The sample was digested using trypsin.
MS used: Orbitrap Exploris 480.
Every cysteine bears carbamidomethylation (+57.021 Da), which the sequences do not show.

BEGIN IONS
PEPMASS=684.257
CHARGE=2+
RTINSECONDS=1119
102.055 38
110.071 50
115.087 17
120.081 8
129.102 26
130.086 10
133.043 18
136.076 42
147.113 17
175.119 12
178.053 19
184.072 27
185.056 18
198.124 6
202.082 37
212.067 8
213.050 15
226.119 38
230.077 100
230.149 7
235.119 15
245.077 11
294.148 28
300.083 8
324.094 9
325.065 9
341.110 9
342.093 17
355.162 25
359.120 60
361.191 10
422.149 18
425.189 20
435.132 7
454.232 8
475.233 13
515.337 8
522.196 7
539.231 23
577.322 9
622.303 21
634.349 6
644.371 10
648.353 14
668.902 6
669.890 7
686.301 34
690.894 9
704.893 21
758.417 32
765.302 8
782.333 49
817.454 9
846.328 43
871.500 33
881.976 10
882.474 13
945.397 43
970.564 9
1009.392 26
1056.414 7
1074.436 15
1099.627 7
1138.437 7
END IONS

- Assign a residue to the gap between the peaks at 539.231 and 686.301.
  They sit 147.070 apart, and that matches phenylalanine (F) (residue mass 147.068).

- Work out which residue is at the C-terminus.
  That is lysine (K).

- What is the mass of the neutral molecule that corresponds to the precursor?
  A neutral mass of 1366.499 Da follows from (m/z − 1.00728) × 2.

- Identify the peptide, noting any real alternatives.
  #1 NDEYCFNMM[Oxidation]K	95%

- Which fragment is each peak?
  147.113 [y1] | 294.148 [y2] | 425.189 [y3] | 539.231 [y4] | 686.301 [y5] | 846.328 [y6] | 1009.392 [y7] | 1138.437 [y8] | 230.077 [b2] | 359.120 [b3] | 129.102 [y1-H2O] | 130.086 [y1-NH3] | 230.149 [y2-CH4SO] | 361.191 [y3-CH4SO] | 475.233 [y4-CH4SO] | 622.303 [y5-CH4SO] | 782.333 [y6-CH4SO] | 945.397 [y7-CH4SO] | 1074.436 [y8-CH4SO] | 212.067 [b2-H2O] | 213.050 [b2-NH3] | 341.110 [b3-H2O] | 342.093 [b3-NH3] | 202.082 [a2] | 245.077 [internal DE] | 422.149 [internal CFN] | 102.055 [Imm-E] | 120.081 [Imm-F] | 133.043 [Imm-C(cam)] | 136.076 [Imm-Y]

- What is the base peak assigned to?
  You are looking at b2 at m/z 230.077, which corresponds to the first 2 residues (ND), charge 1+.

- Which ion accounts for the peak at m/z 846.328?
  The ion y6 accounts for m/z 846.328: the last 6 residues (CFNMMK), charge 1+.

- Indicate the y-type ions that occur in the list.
  y1, y2, y3, y4, y5, y6, y7 and y8.

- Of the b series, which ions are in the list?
  b2 and b3.